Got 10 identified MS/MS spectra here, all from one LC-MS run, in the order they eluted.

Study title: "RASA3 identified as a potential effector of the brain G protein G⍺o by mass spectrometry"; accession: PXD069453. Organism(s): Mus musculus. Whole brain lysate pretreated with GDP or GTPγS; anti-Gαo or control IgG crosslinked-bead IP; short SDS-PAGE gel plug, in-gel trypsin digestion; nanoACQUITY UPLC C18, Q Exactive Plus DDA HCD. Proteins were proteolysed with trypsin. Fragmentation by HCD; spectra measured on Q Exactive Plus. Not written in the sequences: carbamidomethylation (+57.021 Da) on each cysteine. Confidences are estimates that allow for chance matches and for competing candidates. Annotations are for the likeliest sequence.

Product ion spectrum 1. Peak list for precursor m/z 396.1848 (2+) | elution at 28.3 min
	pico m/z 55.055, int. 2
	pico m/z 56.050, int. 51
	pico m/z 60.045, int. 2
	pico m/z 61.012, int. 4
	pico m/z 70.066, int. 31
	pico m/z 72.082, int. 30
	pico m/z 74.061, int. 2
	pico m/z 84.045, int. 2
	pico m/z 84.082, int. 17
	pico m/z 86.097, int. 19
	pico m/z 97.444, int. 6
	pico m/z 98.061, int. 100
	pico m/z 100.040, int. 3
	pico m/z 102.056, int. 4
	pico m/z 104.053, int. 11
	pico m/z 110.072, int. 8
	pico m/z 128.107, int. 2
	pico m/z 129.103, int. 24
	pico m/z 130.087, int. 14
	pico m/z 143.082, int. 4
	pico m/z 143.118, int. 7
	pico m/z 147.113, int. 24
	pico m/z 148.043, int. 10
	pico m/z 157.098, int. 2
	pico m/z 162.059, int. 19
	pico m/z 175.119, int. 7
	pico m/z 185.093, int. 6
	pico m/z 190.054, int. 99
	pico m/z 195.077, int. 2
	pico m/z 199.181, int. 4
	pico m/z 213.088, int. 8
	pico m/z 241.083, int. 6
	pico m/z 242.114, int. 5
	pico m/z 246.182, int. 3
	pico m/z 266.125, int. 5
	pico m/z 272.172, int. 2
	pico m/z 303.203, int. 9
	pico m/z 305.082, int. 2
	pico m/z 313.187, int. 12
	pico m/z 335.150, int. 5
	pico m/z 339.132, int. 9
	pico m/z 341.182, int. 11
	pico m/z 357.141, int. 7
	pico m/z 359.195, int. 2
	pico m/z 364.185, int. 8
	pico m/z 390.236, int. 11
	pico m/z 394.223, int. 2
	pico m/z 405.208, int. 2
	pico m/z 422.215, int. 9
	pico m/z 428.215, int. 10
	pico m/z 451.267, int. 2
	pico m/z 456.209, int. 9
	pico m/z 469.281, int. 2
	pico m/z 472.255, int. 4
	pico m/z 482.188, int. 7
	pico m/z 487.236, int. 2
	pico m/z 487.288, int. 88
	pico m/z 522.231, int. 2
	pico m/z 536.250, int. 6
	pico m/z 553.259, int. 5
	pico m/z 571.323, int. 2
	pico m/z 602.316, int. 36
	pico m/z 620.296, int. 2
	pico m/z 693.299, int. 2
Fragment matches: 60.045: imm. S, 70.066: imm. P, 72.082: imm. V, 84.082: imm. K-NH3, 104.053: imm. M, 129.103: y1-H2O, 130.087: y1-NH3, 147.113: y1, 157.098: GV internal, 162.059: a1, 185.093: PS internal, 190.054: b1, 213.088: DP internal, 241.083: b2-CH4SO, 242.114: PSG internal, 246.182: y2, 303.203: y3, 305.082: b2, 341.182: PSGV internal, 357.141: DPSG internal, 364.185: precursor-CH4SO++, 390.236: y4, 469.281: y5-H2O, 482.188: b5-CH4SO, 487.288: y5, 602.316: y6
Proposed sequence: (+42.01)-M(+15.99)DPSGVK
How sure: 0.99
Chemical formula: C32H54N8O13S
Monoisotopic mass: 790.3531 Da
Cleavages seen: 6 of 6
Neutral mass: 790.355 Da

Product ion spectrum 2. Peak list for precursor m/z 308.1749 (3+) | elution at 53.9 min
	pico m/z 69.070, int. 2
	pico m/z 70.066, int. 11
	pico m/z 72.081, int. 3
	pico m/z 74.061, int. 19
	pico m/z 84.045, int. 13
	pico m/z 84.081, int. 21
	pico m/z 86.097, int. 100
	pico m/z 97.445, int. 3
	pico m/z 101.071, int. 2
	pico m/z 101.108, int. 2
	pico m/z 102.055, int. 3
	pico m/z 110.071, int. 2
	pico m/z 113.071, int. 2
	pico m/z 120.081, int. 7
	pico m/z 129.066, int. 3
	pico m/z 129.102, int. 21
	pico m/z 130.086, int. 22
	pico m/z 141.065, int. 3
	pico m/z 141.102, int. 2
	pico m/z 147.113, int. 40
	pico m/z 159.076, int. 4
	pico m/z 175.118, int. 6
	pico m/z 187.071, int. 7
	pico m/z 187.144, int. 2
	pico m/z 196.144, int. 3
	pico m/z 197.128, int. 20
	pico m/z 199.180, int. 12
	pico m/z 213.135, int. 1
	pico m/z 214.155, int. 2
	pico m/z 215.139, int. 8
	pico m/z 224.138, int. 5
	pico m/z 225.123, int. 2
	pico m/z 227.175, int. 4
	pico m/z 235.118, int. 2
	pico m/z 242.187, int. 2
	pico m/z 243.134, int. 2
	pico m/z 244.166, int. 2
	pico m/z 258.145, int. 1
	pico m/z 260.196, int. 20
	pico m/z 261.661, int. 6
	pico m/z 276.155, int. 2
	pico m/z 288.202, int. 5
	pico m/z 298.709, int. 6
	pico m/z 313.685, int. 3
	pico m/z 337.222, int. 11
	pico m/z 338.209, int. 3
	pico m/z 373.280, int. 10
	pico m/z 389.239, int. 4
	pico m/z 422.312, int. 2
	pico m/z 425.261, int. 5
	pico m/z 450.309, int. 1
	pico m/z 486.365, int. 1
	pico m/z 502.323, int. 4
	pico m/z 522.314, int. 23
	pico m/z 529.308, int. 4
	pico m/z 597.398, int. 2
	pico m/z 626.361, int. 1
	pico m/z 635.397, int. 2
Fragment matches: 70.066: imm. P, 74.061: a1, 84.045: imm. E-H2O, 86.097: imm. L/I, 102.055: imm. E, 110.071: imm. H, 141.065: b2-H2O, 159.076: b2, 175.118: y1, 213.135: y3++, 261.661: y4++, 288.202: y2, 425.261: y3, 522.314: y4, 635.397: y5
Proposed sequence: TGELPHLR
How sure: 0.99
Chemical formula: C40H67N13O12
Monoisotopic mass: 921.5032 Da
Cleavages seen: 6 of 7
Neutral mass: 921.503 Da

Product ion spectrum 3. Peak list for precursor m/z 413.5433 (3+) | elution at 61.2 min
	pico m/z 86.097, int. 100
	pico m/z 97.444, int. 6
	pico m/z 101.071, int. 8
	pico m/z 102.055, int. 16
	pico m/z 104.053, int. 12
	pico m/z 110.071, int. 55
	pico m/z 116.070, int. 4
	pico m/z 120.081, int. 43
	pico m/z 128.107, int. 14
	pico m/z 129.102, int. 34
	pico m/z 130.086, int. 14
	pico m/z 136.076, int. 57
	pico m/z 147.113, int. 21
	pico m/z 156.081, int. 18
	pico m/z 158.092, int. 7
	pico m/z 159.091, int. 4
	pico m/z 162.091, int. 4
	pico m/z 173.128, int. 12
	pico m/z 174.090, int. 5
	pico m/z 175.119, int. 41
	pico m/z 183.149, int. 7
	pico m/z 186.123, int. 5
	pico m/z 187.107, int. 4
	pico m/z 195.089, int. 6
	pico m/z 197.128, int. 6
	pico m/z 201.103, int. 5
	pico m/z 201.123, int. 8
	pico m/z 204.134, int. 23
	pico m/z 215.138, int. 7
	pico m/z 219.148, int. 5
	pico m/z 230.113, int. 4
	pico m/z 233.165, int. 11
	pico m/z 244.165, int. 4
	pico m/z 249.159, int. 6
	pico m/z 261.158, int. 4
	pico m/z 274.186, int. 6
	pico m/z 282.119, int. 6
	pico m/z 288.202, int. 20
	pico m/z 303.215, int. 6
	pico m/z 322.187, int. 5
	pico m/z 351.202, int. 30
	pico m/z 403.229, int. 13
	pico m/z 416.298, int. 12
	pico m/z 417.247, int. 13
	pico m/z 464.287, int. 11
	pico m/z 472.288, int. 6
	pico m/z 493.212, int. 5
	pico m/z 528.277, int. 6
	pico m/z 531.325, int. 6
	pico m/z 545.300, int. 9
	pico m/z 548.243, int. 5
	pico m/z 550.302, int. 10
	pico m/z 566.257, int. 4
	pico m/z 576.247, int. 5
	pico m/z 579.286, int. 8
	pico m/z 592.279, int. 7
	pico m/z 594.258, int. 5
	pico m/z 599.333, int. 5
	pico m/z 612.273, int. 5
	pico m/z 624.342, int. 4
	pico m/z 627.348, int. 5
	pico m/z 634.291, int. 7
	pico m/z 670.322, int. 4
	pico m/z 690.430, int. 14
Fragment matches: 86.097: imm. L/I, 110.071: imm. H, 120.081: imm. F, 129.102: y1-H2O, 130.086: y1-NH3, 136.076: imm. Y, 147.113: y1, 186.123: y2-H2O, 187.107: y2-NH3, 195.089: GH internal, 204.134: y2, 230.113: AGT internal, 233.165: IF-CO internal, 261.158: IF internal, 282.119: b3, 351.202: y3, 464.287: y4, 493.212: b6-H2O, 594.258: b7-H2O, 612.273: b7, 627.348: y5
Proposed sequence: SGHAGTTYIFGK
How sure: 0.99
Chemical formula: C56H83N15O17
Monoisotopic mass: 1237.6091 Da
Cleavages seen: 6 of 11
Neutral mass: 1237.608 Da

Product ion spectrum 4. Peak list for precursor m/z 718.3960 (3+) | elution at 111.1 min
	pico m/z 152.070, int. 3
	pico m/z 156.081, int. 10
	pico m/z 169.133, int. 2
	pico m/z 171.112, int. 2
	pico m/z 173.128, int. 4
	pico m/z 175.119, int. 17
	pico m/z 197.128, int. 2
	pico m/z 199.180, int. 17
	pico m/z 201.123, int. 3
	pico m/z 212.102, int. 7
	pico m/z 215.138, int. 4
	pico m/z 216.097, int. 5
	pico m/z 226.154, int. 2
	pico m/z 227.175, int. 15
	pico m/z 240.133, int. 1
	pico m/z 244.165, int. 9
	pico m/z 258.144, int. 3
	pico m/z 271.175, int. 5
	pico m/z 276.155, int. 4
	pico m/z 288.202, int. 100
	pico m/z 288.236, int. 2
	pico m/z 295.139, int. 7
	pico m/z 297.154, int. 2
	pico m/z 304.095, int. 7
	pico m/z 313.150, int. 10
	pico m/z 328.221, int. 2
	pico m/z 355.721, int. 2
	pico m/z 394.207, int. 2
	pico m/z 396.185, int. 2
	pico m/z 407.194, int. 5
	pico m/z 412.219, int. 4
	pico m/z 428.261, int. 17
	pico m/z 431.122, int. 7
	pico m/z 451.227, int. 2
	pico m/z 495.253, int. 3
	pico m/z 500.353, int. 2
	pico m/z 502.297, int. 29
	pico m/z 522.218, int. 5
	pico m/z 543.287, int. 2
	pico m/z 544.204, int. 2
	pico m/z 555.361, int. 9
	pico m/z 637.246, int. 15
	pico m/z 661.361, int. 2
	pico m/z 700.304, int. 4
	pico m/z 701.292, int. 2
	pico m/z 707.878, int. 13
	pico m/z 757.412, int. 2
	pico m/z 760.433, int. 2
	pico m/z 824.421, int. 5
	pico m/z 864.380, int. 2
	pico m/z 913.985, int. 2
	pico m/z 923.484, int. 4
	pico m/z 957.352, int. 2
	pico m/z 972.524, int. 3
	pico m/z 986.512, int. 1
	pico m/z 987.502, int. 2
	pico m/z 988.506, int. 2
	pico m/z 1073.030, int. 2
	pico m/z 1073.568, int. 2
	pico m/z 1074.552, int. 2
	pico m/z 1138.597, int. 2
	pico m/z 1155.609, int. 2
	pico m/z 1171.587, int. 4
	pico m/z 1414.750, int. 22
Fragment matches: 199.180: a2, 226.154: y2-H2O, 227.175: b2, 244.165: y2, 328.221: b3, 707.878: y12++, 757.412: y13++, 972.524: y8, 1073.568: y9, 1414.750: y12
Proposed sequence: IITPNTVPMLTPRPYSQPK
How sure: 0.90
Chemical formula: C98H161N25O27S
Monoisotopic mass: 2152.1714 Da
Cleavages seen: 7 of 18
Neutral mass: 2152.166 Da

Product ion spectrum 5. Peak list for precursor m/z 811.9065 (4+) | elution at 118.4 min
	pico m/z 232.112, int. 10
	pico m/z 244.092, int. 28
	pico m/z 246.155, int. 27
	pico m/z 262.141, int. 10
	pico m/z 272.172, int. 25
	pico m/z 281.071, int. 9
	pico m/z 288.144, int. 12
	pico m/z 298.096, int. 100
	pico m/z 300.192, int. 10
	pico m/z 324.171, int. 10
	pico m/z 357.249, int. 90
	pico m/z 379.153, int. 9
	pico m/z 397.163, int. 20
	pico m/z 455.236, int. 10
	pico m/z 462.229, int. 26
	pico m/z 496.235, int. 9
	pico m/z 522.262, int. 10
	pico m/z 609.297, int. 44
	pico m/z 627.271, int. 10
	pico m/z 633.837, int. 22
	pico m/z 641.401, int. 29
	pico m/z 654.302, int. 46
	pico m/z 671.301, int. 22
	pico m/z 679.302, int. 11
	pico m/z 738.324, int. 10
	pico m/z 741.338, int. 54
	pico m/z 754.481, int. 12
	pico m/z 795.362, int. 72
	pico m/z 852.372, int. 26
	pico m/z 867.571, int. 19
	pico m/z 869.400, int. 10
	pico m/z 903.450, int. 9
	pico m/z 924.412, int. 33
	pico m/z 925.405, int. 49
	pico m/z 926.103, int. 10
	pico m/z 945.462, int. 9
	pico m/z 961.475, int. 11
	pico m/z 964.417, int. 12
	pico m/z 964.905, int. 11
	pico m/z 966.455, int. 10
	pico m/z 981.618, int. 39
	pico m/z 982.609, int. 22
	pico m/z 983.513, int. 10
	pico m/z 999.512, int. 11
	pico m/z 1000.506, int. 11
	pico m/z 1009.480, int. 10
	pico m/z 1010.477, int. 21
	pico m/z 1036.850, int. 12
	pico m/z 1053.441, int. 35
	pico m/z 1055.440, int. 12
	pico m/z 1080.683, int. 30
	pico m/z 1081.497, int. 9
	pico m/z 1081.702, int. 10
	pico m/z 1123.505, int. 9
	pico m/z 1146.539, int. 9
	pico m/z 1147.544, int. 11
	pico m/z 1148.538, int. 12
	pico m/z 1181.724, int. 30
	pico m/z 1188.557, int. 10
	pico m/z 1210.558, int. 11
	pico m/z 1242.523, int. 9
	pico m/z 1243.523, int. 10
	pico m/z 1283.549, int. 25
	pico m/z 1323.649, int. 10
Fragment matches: 244.092: AGD internal, 298.096: b2, 357.249: y3, 379.153: b3-H2O, 397.163: b3, 627.271: b5, 641.401: y6, 754.481: y7, 867.571: y8, 981.618: y9, 1080.683: y10, 1123.505: b20-H2O++, 1181.724: y11
Proposed sequence: HCVMVEAAGDRTEEFHGHTVNLLGNLPLK
How sure: 0.90
Chemical formula: C140H222N42O43S2
Monoisotopic mass: 3243.5917 Da
Cleavages seen: 10 of 28
Neutral mass: 3243.597 Da

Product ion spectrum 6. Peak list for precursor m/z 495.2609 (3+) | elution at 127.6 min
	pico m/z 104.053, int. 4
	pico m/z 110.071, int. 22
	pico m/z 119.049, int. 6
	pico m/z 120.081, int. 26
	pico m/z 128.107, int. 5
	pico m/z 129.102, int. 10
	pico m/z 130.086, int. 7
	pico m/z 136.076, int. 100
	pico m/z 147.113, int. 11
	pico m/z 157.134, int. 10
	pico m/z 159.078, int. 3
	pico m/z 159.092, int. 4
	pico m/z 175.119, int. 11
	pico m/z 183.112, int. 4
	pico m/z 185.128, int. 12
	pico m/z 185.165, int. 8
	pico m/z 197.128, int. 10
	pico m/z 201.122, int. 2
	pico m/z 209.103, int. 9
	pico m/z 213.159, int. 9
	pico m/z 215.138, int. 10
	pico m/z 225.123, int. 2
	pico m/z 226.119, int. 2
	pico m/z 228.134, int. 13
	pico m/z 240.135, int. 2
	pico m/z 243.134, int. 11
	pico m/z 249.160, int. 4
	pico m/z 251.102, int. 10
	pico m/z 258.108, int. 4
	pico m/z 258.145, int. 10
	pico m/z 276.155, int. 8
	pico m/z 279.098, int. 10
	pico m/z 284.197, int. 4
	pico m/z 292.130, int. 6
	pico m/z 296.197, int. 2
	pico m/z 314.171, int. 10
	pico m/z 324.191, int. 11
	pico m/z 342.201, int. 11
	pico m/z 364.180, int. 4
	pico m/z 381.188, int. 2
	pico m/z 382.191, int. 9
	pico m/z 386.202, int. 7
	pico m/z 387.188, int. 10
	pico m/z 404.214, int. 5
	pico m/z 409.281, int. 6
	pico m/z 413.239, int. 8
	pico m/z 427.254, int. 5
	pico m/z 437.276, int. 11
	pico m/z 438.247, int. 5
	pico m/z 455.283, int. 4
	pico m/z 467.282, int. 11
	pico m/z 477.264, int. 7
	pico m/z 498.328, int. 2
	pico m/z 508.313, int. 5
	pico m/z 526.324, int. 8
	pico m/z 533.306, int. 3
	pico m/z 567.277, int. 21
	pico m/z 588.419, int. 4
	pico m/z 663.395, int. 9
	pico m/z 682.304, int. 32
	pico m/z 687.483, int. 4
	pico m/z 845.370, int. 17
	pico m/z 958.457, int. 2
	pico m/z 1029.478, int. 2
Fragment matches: 129.102: y1-H2O, 130.086: y1-NH3, 136.076: imm. Y, 147.113: y1, 157.134: LA-CO internal, 185.128: LA internal, 185.165: LV-CO internal, 213.159: LV internal, 215.138: a2, 225.123: b2-H2O, 243.134: b2, 251.102: YD-CO internal, 258.108: QE internal, 258.145: y2-H2O, 276.155: y2, 279.098: YD internal, 284.197: VLA internal, 292.130: YQ internal, 324.191: b3-H2O, 342.201: b3, 386.202: y3-H2O, 387.188: y3-NH3, 404.214: y3, 437.276: b4-H2O, 455.283: b4, 498.328: a5, 508.313: b5-H2O, 526.324: b5, 567.277: y4, 682.304: y5, 845.370: y6, 958.457: y7, 1029.478: y8
Proposed sequence: ELVLALYDYQEK
How sure: 0.99
Chemical formula: C69H106N14O22
Monoisotopic mass: 1482.7606 Da
Cleavages seen: 10 of 11
Neutral mass: 1482.761 Da

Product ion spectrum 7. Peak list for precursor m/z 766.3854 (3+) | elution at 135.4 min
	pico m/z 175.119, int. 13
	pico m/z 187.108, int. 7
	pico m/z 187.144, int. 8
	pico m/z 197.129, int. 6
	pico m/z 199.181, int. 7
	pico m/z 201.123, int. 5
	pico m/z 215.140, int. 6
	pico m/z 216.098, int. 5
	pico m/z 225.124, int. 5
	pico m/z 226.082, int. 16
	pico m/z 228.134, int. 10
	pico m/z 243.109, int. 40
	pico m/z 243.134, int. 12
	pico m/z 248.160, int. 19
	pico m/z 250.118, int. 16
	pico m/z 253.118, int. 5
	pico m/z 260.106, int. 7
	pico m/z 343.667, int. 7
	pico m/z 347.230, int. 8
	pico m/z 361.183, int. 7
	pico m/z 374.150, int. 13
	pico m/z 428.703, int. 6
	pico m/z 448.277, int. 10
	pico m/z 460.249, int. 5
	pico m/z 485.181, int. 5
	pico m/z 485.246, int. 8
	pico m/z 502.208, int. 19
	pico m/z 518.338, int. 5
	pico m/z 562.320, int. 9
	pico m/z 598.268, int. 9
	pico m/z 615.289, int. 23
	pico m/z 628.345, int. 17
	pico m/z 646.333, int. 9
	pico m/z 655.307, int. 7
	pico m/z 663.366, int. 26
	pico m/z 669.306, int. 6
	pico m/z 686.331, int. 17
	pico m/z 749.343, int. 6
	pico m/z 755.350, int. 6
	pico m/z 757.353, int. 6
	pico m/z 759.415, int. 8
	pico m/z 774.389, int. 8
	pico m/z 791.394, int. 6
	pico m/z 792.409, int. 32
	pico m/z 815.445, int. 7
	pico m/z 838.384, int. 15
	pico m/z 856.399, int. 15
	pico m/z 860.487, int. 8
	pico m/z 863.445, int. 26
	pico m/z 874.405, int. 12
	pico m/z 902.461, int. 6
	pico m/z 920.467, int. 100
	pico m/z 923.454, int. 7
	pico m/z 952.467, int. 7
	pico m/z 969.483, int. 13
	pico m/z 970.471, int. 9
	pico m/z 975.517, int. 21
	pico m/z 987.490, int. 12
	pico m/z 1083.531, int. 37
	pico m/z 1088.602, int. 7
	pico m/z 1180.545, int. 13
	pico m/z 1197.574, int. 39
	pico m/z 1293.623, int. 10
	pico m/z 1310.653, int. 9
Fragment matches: 187.144: TL-CO internal, 197.129: TL-H2O internal, 201.123: TV internal, 215.140: TL internal, 216.098: TN internal, 226.082: b2-NH3, 228.134: LN internal, 243.109: b2, 248.160: y2, 260.106: QM internal, 347.230: y3, 374.150: b3, 448.277: y4, 485.181: b4-NH3, 502.208: b4, 562.320: y5, 598.268: b5-NH3, 615.289: b5, 663.366: y6, 669.306: b6-NH3, 686.331: b6, 755.350: b7-H2O, 792.409: y7, 856.399: b8-H2O, 863.445: y8, 874.405: b8, 902.461: y9-H2O, 920.467: y9, 969.483: b9-H2O, 970.471: b9-NH3, 987.490: b9, 1083.531: y10, 1180.545: y11-NH3, 1197.574: y11, 1293.623: y12-NH3, 1310.653: y12
Proposed sequence: NQMQIASTLLNYGAETNTVTK
How sure: 0.99
Chemical formula: C97H161N27O35S
Monoisotopic mass: 2296.1369 Da
Cleavages seen: 17 of 20
Neutral mass: 2296.134 Da

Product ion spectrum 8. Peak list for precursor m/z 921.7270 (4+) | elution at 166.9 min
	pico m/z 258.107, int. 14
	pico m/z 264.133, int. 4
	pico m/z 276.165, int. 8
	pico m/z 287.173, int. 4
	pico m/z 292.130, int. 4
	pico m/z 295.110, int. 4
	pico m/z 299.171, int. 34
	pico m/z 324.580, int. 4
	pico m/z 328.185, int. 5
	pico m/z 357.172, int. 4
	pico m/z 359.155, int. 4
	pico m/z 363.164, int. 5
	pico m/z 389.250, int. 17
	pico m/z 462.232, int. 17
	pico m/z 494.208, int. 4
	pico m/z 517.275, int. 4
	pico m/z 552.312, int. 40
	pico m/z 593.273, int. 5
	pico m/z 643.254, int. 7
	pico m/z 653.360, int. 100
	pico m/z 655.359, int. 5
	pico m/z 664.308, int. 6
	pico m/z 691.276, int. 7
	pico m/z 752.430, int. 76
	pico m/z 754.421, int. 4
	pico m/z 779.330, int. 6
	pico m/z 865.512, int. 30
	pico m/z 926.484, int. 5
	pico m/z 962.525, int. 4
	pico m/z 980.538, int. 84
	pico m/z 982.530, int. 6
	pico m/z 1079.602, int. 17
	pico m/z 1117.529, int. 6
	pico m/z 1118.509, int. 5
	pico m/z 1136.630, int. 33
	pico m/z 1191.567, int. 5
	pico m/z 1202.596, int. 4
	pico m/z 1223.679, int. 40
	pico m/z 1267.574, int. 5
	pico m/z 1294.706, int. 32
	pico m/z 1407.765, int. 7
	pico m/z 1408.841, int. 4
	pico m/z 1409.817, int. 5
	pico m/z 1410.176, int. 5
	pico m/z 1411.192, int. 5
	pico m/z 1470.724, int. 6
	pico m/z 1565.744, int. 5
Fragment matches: 258.107: QE internal, 264.133: QY-CO internal, 276.165: y2, 292.130: QY internal, 295.110: YM internal, 299.171: b3, 328.185: DVL internal, 359.155: SGVD internal, 363.164: AQY internal, 389.250: y3, 462.232: b4, 494.208: AQYM internal, 552.312: y4, 593.273: b5, 653.360: y5, 664.308: b6, 752.430: y6, 779.330: b7, 865.512: y7, 962.525: y8-H2O, 980.538: y8, 1079.602: y9, 1136.630: y10, 1294.706: y12, 1407.765: y13, 1410.176: b26++
Proposed sequence: VAQYMADVLEDSKDKVQENLLASGVDLVTYITR
How sure: 0.99
Chemical formula: C161H263N41O55S
Monoisotopic mass: 3682.8764 Da
Cleavages seen: 16 of 32
Neutral mass: 3682.879 Da

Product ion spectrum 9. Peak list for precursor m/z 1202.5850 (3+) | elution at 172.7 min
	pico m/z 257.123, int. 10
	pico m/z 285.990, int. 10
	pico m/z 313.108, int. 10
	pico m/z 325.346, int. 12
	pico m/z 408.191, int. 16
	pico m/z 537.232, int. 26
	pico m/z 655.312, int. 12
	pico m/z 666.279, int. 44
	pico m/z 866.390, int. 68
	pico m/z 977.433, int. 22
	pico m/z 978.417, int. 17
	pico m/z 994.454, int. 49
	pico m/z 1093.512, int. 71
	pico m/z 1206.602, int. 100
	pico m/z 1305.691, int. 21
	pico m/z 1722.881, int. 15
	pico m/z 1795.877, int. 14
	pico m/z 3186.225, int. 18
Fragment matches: 257.123: QQ internal, 408.191: y3, 537.232: y4, 666.279: y5, 866.390: y7, 977.433: y8-NH3, 994.454: y8, 1093.512: y9, 1206.602: y10, 1305.691: y11, 1795.877: y15
Proposed sequence: LSSANTSYLMGNLEEISSFQQVLVQSLEECTK
How sure: 0.90
Chemical formula: C154H249N39O56S2
Monoisotopic mass: 3604.7277 Da
Cleavages seen: 9 of 31
Neutral mass: 3604.733 Da

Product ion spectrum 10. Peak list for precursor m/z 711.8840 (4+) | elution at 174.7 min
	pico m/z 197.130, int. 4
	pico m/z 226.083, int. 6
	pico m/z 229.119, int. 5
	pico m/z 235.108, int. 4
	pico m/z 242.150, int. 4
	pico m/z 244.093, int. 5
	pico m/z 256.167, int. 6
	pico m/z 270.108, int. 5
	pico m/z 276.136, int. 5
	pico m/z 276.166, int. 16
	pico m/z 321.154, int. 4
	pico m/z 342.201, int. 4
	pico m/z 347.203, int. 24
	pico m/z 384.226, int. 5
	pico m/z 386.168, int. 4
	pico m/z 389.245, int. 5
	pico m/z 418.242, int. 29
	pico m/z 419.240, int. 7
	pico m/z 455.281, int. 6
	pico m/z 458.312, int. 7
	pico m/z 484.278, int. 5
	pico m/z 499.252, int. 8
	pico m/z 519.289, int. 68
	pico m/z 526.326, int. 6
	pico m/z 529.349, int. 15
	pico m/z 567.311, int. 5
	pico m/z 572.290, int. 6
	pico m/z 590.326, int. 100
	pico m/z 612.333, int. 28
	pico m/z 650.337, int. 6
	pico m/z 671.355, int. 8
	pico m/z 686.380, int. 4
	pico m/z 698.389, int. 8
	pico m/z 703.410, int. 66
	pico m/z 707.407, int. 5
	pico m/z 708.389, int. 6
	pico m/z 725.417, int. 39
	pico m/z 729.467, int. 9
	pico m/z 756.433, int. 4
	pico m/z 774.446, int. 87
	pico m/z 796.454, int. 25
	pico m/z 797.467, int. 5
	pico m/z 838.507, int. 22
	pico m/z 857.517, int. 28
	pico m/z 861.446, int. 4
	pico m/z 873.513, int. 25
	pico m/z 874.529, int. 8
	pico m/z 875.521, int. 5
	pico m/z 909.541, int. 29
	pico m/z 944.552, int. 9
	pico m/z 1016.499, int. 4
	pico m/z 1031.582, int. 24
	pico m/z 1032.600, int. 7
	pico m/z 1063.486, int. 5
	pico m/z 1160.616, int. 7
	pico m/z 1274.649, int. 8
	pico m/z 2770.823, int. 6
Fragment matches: 229.119: DL internal, 242.150: AVA internal, 244.093: QD internal, 256.167: b3, 276.136: FQ internal, 276.166: y2, 342.201: DLL internal, 347.203: y3, 384.226: b4, 386.168: AAQD internal, 418.242: y4, 499.252: b5, 519.289: y5, 590.326: y6, 612.333: b6, 686.380: y7-NH3, 703.410: y7, 707.407: b7-H2O, 708.389: b7-NH3, 725.417: b7, 756.433: y8-H2O, 774.446: y8, 838.507: b8, 873.513: y9, 909.541: b9, 944.552: y10, 1031.582: y11, 1160.616: y12, 1274.649: y13
Proposed sequence: IAAQDLLLAVATDFQNESAVALATAATR
How sure: 0.99
Chemical formula: C124H206N34O42
Monoisotopic mass: 2843.5029 Da
Cleavages seen: 19 of 27
Neutral mass: 2843.507 Da